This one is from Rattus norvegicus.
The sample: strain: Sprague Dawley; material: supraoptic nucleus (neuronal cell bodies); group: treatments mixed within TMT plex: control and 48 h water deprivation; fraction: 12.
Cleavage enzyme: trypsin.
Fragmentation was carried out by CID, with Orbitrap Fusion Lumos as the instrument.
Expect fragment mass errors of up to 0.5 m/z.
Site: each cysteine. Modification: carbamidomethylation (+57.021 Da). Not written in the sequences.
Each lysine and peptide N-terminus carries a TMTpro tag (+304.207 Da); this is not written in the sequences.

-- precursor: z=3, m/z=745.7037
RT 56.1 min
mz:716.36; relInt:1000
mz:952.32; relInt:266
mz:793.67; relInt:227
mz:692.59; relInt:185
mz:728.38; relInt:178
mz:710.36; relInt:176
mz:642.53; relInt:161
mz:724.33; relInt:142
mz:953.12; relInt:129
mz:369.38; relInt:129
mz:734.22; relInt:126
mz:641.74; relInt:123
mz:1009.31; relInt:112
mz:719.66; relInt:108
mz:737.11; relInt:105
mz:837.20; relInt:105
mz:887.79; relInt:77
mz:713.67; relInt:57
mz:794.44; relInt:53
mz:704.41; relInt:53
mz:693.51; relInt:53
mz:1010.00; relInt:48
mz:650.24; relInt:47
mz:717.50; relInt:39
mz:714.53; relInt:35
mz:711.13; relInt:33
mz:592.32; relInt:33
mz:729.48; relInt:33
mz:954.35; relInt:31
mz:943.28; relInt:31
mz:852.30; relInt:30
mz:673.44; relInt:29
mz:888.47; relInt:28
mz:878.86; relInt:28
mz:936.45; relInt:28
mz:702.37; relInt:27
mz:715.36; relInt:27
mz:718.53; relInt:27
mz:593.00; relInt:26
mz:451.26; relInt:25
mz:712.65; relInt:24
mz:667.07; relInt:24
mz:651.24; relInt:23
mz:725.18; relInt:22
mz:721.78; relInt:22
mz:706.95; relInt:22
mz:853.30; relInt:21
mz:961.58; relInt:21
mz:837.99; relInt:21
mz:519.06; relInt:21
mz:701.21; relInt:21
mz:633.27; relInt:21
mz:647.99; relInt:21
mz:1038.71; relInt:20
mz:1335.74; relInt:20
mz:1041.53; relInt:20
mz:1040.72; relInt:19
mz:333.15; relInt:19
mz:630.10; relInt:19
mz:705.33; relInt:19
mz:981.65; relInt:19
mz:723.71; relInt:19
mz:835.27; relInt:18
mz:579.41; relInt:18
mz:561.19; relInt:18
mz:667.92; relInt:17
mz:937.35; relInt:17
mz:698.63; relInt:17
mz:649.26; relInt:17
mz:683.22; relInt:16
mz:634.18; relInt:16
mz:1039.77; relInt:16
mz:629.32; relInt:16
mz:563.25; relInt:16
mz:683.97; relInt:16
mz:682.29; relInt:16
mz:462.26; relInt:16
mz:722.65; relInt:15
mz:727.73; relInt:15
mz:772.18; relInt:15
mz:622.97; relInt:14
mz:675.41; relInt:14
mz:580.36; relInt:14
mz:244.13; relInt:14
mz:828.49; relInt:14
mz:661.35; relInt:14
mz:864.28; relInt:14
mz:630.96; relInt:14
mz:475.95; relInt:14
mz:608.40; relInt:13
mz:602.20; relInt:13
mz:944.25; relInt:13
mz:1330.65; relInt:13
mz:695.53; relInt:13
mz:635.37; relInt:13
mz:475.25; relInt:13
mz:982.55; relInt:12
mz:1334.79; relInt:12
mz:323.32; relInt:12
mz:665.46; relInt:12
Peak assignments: y(6) = 650.24 | y(7) +S = 737.11 | y(8) +N[+0.9840] = 852.30 | b(1) 2+ +K = 369.38 | b(5) 2+ = 592.32 | b(6) 2+ +V = 641.74 | b(7) 2+ +T = 692.59 | b(9) 2+ +N[+0.9840]S = 793.67 | b(10) 2+ +S = 837.20 | b(12) 2+ +TE = 952.32 | b(13) 2+ +N = 1009.31 | y(6) isotope = 651.24
Proposed peptides:
- KPDSM[+15.9949]VTN[+0.9840]SSTENEA [95%]
Mods: oxidation on M5 and deamidation on N8 | Calculated monoisotopic mass: 2234.0870 Da | Bond coverage: 9 of 14 | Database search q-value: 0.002 | Precursor neutral mass: 2234.089 Da | Order not shown by the fragments: P2-M5, T11-E12, E14-A15